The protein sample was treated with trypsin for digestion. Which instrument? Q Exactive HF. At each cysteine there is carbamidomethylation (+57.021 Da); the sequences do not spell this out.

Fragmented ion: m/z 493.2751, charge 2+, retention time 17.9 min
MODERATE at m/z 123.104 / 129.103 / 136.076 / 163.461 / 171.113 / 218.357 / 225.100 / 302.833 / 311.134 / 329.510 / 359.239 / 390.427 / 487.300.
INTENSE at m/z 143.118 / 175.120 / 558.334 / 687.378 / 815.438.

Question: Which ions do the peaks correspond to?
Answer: y1 at 175.120; y3 at 359.239; y4 at 487.300; y5 at 558.334; y6 at 687.378; y7 at 815.438; b2 at 171.113; a2 at 143.118

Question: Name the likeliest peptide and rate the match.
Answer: AVQEAQAIR
How sure: near certain

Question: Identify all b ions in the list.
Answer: b2.

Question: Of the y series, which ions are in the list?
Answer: y1, y3, y4, y5, y6 and y7.